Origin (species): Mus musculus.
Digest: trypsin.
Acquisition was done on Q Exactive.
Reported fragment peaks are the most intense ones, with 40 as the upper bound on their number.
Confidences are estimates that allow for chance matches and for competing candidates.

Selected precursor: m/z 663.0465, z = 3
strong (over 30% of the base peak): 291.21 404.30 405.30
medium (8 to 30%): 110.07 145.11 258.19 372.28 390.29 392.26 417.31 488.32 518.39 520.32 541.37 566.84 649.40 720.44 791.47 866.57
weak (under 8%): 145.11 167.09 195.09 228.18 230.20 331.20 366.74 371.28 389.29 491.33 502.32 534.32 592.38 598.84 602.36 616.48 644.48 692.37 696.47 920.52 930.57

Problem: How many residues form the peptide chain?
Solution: Peptide length = 15 residues.

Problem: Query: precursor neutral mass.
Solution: Neutral mass = 3 × (m/z − 1.00728) = 1986.118 Da.

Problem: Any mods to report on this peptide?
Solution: Modified: yes (an iTRAQ 4-plex tag on the N-terminus, an iTRAQ 4-plex tag on K1, oxidation on M3 and an iTRAQ 4-plex tag on K15).

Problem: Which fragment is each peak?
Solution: imm H (110.07) | intact tag (145.11) | y(1) (291.21) | b(3)++ (331.20) | y(2) (392.26) | b(1) (417.31) | y(3) (491.33) | b(7)++ (534.32) | y(4) (592.38) | b(8)++ (598.84) | y(5) (649.40) | b(4)-CH4SO (696.47) | y(6) (720.44) | y(7) (791.47) | b(6)-CH4SO (866.57) | y(8) (920.52) | b(6) (930.57)

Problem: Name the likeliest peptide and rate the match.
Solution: [+144.1021]-K[+144.1021]PM[+15.9949]VLGHEAAGTVTK[+144.1021]
Conf.: 0.99
Also possible: n/a

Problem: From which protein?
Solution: Sorbitol dehydrogenase (Sord, Q64442), residues 64 to 78.

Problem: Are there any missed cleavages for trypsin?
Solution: Zero missed sites.

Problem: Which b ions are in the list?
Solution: b1, b3, b6, b7 and b8.